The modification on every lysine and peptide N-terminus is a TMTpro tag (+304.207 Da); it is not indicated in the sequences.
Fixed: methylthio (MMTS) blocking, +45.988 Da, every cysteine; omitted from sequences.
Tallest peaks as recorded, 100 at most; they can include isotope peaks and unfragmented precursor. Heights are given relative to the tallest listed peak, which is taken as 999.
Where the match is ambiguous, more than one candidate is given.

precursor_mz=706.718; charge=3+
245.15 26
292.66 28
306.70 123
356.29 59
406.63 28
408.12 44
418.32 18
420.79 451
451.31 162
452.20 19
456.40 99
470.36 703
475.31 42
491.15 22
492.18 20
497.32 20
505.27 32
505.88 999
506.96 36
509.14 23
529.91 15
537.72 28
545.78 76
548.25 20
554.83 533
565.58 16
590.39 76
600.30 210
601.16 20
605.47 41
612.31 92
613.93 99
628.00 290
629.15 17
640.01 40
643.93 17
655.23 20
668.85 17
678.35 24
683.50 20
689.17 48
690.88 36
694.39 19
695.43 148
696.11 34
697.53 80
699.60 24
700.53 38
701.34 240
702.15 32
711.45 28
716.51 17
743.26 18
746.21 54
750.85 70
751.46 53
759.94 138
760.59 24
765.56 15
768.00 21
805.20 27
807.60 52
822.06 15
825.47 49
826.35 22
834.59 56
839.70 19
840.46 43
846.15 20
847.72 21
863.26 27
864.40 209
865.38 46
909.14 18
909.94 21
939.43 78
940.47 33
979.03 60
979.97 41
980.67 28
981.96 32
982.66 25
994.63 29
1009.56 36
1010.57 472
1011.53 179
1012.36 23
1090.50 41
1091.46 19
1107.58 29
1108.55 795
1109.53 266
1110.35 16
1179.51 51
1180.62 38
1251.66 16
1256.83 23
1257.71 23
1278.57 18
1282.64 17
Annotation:
  505.88 b_7^2
  1108.55 y_6
  470.36 b_6^2
  1010.57 b_7
  420.79 b_5^2
  628.00 b_9^2
  1109.53 y_6 isotope
  701.34 y_3
  600.30 y_2
  864.40 y_4
  451.31 y_1
  695.43 y_9-H2O^2
  759.94 b_11^2
  306.70 b_3^2
  612.31 b_3
  590.39 y_7^2
  834.59 b_12^2
  1179.51 y_7
  865.38 y_4 isotope
  840.46 b_5
  475.31 b_2
  640.01 y_8^2
  1180.62 y_7 isotope
  702.15 y_3 isotope
  1107.58 b_8
  711.45 b_4
  601.16 y_2 isotope
  452.20 y_1 isotope
Rank 1: VAHVEVAPFYTCK (99%)
Modifications: only the fixed ones
Calculated monoisotopic mass: 2117.1299 Da
Bonds covered: 11 of 12
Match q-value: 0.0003
Organism: Homo sapiens
Order taken from the database: V1-A2

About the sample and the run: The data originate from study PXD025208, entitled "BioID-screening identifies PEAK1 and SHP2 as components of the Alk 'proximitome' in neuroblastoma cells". Material from Homo sapiens was analysed. Recorded for this sample: strain: neuroblastoma cell line expressing inducible ALK-BirA*; material: cells; extract: streptavidin pull-down of biotinylated proteins. The digest was prepared with trypsin. The measurements used Orbitrap Fusion Lumos as the mass spectrometer and CID for fragmentation. Low-resolution MS/MS; allow 0.5 m/z on fragment masses.